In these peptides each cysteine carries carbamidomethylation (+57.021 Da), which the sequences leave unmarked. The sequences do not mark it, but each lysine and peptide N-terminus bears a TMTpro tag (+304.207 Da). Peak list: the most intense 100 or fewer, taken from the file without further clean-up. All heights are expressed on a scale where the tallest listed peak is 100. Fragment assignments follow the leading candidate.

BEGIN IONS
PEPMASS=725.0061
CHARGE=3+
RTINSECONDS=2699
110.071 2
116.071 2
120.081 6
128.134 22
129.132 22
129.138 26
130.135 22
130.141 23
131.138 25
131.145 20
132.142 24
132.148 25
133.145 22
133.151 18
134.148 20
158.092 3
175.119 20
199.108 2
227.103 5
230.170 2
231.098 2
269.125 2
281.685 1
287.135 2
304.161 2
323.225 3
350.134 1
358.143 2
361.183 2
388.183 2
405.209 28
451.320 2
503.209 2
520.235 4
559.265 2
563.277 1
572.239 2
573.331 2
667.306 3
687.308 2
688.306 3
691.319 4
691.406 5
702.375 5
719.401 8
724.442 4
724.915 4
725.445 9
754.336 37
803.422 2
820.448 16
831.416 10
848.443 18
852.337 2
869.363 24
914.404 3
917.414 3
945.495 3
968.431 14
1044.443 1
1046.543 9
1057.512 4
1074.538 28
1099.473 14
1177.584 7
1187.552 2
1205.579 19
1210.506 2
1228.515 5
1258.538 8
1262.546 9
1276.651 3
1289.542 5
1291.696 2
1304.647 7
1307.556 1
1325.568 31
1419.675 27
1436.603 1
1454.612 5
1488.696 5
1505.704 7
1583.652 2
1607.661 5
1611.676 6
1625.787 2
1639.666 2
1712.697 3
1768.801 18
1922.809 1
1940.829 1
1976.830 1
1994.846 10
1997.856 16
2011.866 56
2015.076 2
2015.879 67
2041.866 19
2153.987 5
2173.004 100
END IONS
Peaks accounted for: 120.081 [Imm-F], 128.134 [reporter ion], 129.132 [reporter ion], 129.138 [reporter ion], 130.135 [reporter ion], 130.141 [reporter ion], 131.138 [reporter ion], 131.145 [reporter ion], 132.142 [reporter ion], 132.148 [reporter ion], 133.145 [reporter ion], 133.151 [reporter ion], 134.148 [reporter ion], 158.092 [y1-NH3], 175.119 [y1], 199.108 [internal-EP-CO], 227.103 [internal-EP], 231.098 [internal-TE], 287.135 [y2-NH3], 304.161 [y2], 350.134 [internal-DSF], 358.143 [internal-PEM], 388.183 [y3-NH3], 405.209 [y3], 503.209 [y4-NH3], 520.235 [y4], 572.239 [internal-PEMVD], 573.331 [b2-NH3], 667.306 [y5], 691.406 [a3], 702.375 [b3-NH3], 719.401 [b3], 754.336 [y6], 820.448 [a4], 831.416 [b4-NH3], 848.443 [b4], 852.337 [y7-NH3], 869.363 [y7], 945.495 [b5], 968.431 [y8], 1046.543 [a6], 1057.512 [b6-NH3], 1074.538 [b6], 1099.473 [y9], 1177.584 [a7], 1205.579 [b7], 1210.506 [y10-H2O], 1228.515 [y10], 1276.651 [a8], 1304.647 [b8], 1307.556 [y11-H2O], 1325.568 [y11], 1419.675 [b9], 1436.603 [y12-H2O], 1454.612 [y12], 1488.696 [b10-H2O], 1583.652 [y13], 1712.697 [y14], 1768.801 [b12], 2173.004 [prec]
Match: REEEPEMVDSFDTER
Estimated confidence: 99%
Modifications: only the fixed ones | Elemental formula: C84[13C]7H142N22[15N]2O35S | Monoisotopic mass: 2171.9966 Da | Source protein: Mitochondrial ribosomal protein L55 (Predicted), isoform CRA_a (Mrpl55, A6HEY4) | Position in protein: 110-124 | Taxon: Rattus norvegicus | Stretches of unproven order: none

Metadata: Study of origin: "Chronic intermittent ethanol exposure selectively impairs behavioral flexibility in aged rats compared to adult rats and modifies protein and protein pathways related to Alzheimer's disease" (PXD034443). The biological source of the sample is Rattus norvegicus. Experimental condition: material: hippocampus; time: aged (70 weeks old at start); tmt mix: ethanol gavage and water gavage rats; fraction: 21. Digestion enzyme: trypsin. The spectra were recorded on Q Exactive HF.